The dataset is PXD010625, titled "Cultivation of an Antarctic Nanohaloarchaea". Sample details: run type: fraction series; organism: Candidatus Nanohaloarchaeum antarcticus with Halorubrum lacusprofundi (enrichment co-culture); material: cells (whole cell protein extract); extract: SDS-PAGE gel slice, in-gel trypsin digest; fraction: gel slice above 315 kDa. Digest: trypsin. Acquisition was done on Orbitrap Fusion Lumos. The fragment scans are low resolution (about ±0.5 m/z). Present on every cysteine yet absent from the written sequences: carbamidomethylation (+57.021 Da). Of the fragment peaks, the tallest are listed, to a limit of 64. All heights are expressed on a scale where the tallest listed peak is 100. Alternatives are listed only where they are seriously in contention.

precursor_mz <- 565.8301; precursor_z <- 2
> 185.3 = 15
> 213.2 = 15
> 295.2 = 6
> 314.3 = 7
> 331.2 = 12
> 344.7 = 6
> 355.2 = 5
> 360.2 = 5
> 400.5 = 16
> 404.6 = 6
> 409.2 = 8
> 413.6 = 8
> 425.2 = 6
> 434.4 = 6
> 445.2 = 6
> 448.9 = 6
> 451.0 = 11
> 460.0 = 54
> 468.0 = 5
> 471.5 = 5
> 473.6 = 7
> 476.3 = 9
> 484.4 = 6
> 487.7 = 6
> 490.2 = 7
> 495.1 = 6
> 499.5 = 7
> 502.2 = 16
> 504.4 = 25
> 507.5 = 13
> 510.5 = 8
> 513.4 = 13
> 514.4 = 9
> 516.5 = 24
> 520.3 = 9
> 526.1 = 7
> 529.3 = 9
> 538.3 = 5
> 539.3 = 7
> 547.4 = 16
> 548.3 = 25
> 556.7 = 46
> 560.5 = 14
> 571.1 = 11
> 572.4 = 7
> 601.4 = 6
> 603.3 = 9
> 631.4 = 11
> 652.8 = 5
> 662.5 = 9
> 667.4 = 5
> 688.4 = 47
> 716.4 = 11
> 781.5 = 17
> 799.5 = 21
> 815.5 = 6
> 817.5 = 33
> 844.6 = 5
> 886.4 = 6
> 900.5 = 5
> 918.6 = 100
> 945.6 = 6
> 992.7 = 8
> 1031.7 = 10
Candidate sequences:
* VLTEGAVTGKR (99%)
Chemical formula: C48H87N15O16 | Calculated monoisotopic mass: 1129.6455 Da | Error: +0.1 ppm | Cleavages seen: 7 of 10 | Measured neutral mass: 1129.646 Da
Peak assignments:
ion	m/z
a2	185.3
b2	213.2
b3	314.3
y3	360.2
y8-H2O++	400.5
b4-H2O	425.2
y9-H2O++	451.0
y9++	460.0
y10-H2O++	507.5
y10++	516.5
precursor-H2O++	556.7
y5	560.5
y6	631.4
y7	688.4
y8-H2O	799.5
y8	817.5
y9-H2O	900.5
y9	918.6
y10	1031.7